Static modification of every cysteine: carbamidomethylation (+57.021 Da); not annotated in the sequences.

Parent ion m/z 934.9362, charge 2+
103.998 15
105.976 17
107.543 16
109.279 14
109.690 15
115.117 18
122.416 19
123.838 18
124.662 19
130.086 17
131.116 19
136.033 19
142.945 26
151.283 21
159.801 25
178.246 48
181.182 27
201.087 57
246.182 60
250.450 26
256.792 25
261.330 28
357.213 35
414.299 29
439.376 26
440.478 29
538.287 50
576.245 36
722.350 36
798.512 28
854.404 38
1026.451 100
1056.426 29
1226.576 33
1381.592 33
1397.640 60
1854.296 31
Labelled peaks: 246.182 = y2, 538.287 = y4, 854.404 = y6, 1026.451 = y8, 1226.576 = y10, 1397.640 = y12, 201.087 = b2, 130.086 = y1-NH3, 357.213 = y3-H2O, 722.350 = y5-H2O
Peptide matches:
#1 AEGTLGNSIGDNW[+15.9949]YEVK - 40%

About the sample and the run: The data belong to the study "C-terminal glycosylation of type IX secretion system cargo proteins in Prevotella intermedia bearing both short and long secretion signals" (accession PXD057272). The sample was taken from Prevotella intermedia ATCC 25611 = DSM 20706. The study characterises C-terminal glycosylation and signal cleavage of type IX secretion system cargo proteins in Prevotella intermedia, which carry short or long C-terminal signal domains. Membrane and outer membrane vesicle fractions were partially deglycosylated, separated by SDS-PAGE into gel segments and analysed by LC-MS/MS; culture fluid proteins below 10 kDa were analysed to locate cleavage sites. Sample conditions: strain: ATCC 25611; medium: brain-heart infusion and tryptic soy broth with hemin, vitamin K and cysteine; time: 24 h growth. Digestion: trypsin. The mass spectrometer was Orbitrap Fusion Lumos.